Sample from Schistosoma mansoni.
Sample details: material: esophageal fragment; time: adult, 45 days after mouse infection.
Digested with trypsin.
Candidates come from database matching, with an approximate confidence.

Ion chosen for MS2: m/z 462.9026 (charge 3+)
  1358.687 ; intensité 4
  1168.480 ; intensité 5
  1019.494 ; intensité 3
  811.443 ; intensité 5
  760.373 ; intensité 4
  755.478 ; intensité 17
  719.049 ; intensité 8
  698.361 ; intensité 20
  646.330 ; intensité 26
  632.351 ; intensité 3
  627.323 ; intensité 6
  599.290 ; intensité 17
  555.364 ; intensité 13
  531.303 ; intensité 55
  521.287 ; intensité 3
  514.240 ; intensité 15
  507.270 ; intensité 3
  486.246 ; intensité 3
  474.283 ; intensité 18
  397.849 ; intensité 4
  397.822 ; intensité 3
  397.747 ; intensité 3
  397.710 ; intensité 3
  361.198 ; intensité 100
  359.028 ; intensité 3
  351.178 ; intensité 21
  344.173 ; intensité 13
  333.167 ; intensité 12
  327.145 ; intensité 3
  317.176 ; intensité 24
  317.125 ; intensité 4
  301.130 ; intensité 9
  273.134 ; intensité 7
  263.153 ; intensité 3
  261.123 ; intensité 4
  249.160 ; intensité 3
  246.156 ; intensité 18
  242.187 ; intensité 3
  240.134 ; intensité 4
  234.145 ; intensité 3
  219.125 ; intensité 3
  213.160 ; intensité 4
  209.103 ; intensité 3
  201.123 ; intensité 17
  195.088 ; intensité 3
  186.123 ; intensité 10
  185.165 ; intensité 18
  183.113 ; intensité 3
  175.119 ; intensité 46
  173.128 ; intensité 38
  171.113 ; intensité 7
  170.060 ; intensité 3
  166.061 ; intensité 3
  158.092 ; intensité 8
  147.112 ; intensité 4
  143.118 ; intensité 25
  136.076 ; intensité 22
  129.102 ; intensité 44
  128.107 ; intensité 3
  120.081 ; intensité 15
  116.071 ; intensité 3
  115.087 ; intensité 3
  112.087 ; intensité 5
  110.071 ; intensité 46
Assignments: 175.119 = y1, 361.198 = y2, 474.283 = y3, 531.303 = y4, 646.330 = y5, 760.373 = y6, 351.178 = b3, 514.240 = b4, 627.323 = b5, 158.092 = y1-NH3, 344.173 = y2-NH3, 1019.494 = y8-NH3, 333.167 = b3-H2O, 186.123 = a2, 486.246 = a4, 143.118 = internal GL-CO, 171.113 = internal GL, 273.134 = internal HY-CO, 301.130 = internal HY, 110.071 = Imm-H, 112.087 = Imm-R-NH3, 136.076 = Imm-Y
Candidate: NVHYLNDGLWR (prob. 0.99)
Modified residues: none
Theoretical neutral mass: 1385.6840 Da
Error: +1.4 ppm
Matched intensity: 57%
Bond coverage: 8 of 10
Residues the ladder does not order: N1-H3